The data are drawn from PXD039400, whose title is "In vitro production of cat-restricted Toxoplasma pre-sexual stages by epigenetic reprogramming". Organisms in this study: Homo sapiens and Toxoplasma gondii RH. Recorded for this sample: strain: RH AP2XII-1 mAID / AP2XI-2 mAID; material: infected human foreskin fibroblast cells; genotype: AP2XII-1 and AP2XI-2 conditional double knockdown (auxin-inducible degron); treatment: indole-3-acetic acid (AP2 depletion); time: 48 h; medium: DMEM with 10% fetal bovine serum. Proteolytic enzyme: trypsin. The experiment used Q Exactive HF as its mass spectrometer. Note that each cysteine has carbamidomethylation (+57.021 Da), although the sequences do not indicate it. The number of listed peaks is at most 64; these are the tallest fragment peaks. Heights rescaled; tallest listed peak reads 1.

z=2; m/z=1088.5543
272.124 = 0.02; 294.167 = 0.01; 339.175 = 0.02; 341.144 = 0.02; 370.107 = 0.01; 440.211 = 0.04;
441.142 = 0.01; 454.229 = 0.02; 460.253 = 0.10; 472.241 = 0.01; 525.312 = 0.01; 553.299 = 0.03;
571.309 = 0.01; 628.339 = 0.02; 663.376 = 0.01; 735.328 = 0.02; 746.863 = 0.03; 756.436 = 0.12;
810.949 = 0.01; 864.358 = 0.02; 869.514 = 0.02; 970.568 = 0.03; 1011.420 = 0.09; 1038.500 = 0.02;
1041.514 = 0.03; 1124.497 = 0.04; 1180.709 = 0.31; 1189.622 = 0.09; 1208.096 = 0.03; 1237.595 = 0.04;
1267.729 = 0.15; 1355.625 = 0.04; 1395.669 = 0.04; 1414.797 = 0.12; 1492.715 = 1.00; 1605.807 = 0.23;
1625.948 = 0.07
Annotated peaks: {"y13+": 1492.72, "y14+": 1605.81, "y4+": 460.25, "y8+": 1011.42, "y9+": 1124.50, "y10+": 1237.60, "y12+": 1395.67, "y13++": 746.86, "b6-H2O+": 553.30, "b5-H2O+": 454.23, "b3+": 272.12, "y7+": 864.36, "b6+": 571.31, "b5+": 472.24}
ID: DGVLSVLPGTLLFECDPTSR
Confidence in the match: confident, 99%
Elemental formula: C95H154N24O32S
Intensity explained: 58%
Cleavages seen: 10 of 19
Source protein: Transmembrane protein (BN1205_056640, V4ZDB4)
Location: 83-102
Neutral mass: 2175.094 Da